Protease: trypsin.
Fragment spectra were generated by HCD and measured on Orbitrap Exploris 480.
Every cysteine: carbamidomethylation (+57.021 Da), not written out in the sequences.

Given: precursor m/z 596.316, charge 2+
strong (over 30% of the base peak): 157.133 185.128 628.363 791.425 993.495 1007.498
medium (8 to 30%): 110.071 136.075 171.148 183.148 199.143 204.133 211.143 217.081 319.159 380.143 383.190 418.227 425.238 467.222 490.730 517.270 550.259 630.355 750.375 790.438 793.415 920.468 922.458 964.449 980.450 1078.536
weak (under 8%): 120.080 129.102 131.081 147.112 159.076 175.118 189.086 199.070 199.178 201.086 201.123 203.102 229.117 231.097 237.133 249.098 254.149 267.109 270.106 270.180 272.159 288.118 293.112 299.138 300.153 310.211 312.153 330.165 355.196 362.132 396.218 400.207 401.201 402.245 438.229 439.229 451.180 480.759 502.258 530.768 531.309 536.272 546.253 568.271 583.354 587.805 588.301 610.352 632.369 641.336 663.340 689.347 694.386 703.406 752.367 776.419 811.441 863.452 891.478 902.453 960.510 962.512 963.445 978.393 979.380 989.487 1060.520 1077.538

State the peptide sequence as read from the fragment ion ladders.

Neutral precursor mass: 1190.617 Da, from m/z 596.316 at charge 2+.

In the y series, reading runs from the C-terminus and begins at water plus a proton (19.018):
y1 147.112: +128.094 = K
y2 204.133: +57.021 = G
y3 319.159: +115.026 = D
y4 418.227: +99.068 = V
y5 531.309: +113.082 = L/I
y6 628.363: +97.054 = P
y7 791.425: +163.062 = Y
y8 920.468: +129.043 = E
y9 1007.498: +87.030 = S
y10 1078.536: +71.038 = A
From the last y ion to the intact peptide (MH+): 113.09 = L/I

Starting from a proton (1.007), the b series reads from the N-terminus:
b2 185.128: +184.121 = maybe A + L/I; order not shown
b3 272.159: +87.031 = S
b4 401.201: +129.042 = E

Matched peptide: LASEYPIVDGK. Calculated mass: 1190.618 Da. The steps do not tell L from I, so the letters chosen there are not shown by the ladders.

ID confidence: 0.99
What each peak is:
- y1, 147.112
- y2, 204.133
- y3, 319.159
- y4, 418.227
- y5, 531.309
- y6, 628.363
- y7, 791.425
- y7²⁺, 396.218
- y8, 920.468
- y9, 1007.498
- y10, 1078.536
- b2, 185.128
- b3, 272.159
- b4, 401.201
- y1-H2O, 129.102
- y6-H2O, 610.352
- y8-H2O, 902.453
- y9-H2O, 989.487
- y10-H2O, 1060.520
- y10-H2O²⁺, 530.768
- b3-H2O, 254.149
- b4-H2O, 383.190
- b5-H2O, 546.253
- a2, 157.133
- prec-NH3²⁺, 587.805
- internal AS-CO, 131.081
- internal AS, 159.076
- internal PI-CO, 183.148
- internal SE-CO, 189.086
- internal SE-H2O, 199.070
- internal PI, 211.143
- internal SE, 217.081
- internal ASE-H2O, 270.106
- internal ASE, 288.118
- internal EY, 293.112
- internal PIV, 310.211
- internal SEY-H2O, 362.132
- internal SEY, 380.143
- internal PIVD, 425.238
- internal ASEY, 451.180
- imm Y, 136.075